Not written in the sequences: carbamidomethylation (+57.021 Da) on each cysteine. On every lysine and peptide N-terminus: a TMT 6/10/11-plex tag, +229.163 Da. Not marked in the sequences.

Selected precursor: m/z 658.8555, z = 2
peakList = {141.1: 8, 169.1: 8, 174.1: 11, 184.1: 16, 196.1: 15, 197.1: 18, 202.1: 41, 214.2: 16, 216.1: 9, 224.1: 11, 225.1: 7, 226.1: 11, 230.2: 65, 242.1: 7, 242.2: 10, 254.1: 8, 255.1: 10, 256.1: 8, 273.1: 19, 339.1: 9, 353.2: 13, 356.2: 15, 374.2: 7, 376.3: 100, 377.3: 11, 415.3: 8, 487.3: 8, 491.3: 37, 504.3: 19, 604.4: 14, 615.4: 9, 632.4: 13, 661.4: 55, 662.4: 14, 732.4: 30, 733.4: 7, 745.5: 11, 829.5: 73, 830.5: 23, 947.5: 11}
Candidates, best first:
1. M(+15.99)NLGS(+79.97)LK: high, 90%
2. M(+15.99)NLGS(+79.97)IK: very low, 10%
Mods: oxidation on M1 and phosphorylation on S5; Elemental formula: C48[13C]8H100N11[15N]2O18PS; Monoisotopic mass: 1315.6977 Da; Precursor error: -0.9 ppm; Intensity explained: 31%; Bonds covered: 5 of 6
Ions assigned (top candidate): 376.3 y1, 377.3 b1, 491.3 b2, 604.4 b3, 661.4 b4, 615.4 y4-H3PO4, 662.4 b4 isotope

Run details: Organism(s): Mus musculus. Sample details: strain: C57BL/6J; material: pancreatic islets. Fragment masses are of low resolution, good to about 0.5 m/z.